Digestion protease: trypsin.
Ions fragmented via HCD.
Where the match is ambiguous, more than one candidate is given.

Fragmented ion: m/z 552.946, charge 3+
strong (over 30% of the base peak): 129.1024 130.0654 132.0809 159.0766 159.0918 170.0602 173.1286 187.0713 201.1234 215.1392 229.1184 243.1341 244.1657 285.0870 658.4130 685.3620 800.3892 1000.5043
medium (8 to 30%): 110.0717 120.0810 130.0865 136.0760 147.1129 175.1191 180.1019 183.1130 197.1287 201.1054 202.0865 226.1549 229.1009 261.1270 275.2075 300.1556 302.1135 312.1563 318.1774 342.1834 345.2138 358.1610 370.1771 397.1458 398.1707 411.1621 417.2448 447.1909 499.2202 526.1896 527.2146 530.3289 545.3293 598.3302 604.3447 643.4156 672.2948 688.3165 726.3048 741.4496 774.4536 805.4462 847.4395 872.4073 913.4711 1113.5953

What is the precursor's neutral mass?
Result 1655.816 Da; calc: (m/z − 1.00728) × 3.

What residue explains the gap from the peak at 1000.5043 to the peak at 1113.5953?
The spacing comes out at 113.0910. That corresponds to leucine or isoleucine (L/I), residue mass 113.0841.

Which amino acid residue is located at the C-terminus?
It is lysine (K).

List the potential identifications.
WDLEISLDSGHEKK [very strong, 99%]

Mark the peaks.
110.07 immonium H | 129.10 y1-18 | 130.09 y1-17 | 147.11 y1 | 159.09 immonium W | 275.21 y2 | 302.11 b2 | 358.16 internal DLE | 397.15 internal DSGH | 411.16 internal SGHE | 598.33 y5 | 685.36 y6 | 800.39 y7 | 913.47 y8 | 1000.50 y9 | 1113.60 y10

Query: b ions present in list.
b2.

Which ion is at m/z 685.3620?
m/z 685.3620 represents y6, namely the last 6 residues (SGHEKK), charge 1+.

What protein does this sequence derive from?
High affinity immunoglobulin gamma Fc receptor I (FCGR1A, P12314, Homo sapiens), residues 323 to 336.